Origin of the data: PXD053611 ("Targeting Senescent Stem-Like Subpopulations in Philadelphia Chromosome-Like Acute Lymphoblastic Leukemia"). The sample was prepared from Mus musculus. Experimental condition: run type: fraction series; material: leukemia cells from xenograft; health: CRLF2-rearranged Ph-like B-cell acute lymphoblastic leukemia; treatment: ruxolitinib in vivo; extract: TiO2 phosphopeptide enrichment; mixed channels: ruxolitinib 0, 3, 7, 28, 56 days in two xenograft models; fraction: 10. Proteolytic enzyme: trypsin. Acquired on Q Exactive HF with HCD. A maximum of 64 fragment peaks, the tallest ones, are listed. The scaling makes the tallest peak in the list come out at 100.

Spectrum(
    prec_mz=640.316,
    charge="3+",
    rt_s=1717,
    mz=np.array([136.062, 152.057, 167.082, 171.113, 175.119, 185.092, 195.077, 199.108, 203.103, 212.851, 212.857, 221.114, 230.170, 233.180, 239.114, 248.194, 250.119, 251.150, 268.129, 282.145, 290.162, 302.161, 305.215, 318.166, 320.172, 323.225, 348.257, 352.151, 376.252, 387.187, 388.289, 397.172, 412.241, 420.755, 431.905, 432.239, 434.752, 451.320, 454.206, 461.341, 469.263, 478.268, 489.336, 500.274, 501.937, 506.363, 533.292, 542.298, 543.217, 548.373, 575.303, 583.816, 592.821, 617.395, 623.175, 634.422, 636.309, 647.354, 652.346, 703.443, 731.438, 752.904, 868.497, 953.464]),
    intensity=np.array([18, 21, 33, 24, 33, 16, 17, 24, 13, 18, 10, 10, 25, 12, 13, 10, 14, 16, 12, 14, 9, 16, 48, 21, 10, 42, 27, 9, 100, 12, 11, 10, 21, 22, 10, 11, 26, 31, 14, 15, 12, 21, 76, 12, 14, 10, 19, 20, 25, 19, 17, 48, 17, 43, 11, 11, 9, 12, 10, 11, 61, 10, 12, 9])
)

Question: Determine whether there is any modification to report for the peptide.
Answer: Yes, as follows: a TMTpro tag on the N-terminus and phosphorylation on S11.

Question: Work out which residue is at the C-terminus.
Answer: Threonine, i.e. T.

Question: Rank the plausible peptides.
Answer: [+304.2071]-AIQNHSQTHLS[+79.9663]PTT
Probability correct: 90%
Other contenders: none close

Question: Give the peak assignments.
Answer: 221.114 y2; 318.166 y3; 376.252 b1; 489.336 b2; 617.395 b3; 731.438 b4; 868.497 b5; 434.752 b5++; 478.268 b6++; 542.298 b7++; 592.821 b8++; 203.103 y2-H2O; 387.187 y4-H3PO4; 500.274 y5-H3PO4; 953.464 y9-H3PO4; 469.263 b6-H2O++; 533.292 b7-H2O++; 583.816 b8-H2O++; 652.346 b9-H2O++; 348.257 a1; 461.341 a2; 703.443 a4; 171.113 internal PT-CO; 199.108 internal PT; 239.114 internal TH; 251.150 internal HL; 454.206 internal HSQT; 305.215 tag ion

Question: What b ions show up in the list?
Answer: b1, b2, b3, b4, b5, b6, b7 and b8.

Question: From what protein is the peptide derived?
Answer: Hemogen (Hemgn, Q9ERZ0), residues 148 to 161.